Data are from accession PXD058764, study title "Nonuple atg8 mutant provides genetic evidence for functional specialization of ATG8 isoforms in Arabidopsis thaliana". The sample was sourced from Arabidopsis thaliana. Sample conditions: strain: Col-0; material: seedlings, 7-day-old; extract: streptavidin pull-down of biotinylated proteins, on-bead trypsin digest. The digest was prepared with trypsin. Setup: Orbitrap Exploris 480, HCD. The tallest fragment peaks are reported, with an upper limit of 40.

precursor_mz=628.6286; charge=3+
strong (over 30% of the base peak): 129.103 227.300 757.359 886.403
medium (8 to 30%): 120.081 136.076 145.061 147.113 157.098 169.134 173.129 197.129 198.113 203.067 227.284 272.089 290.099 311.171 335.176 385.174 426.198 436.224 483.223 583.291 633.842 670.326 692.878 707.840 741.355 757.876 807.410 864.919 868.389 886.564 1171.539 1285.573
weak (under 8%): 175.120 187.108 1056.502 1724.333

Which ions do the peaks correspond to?
120.081 = Imm-F, 129.103 = y1-H2O, 147.113 = y1, 169.134 = internal PV-CO, 197.129 = internal PV, 203.067 = b2, 272.089 = b3-H2O, 290.099 = b3, 311.171 = internal PVN, 335.176 = y3, 385.174 = b4-H2O, 426.198 = internal PVND, 436.224 = y4, 483.223 = internal PVNDG, 583.291 = y5, 670.326 = y6, 741.355 = y14 2+, 757.359 = y7, 868.389 = y8-H2O, 886.403 = y8, 1056.502 = y10, 1171.539 = y11, 1285.573 = y12

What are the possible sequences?
#1 SDSLPVNDGLESSFTGMK, probability 0.99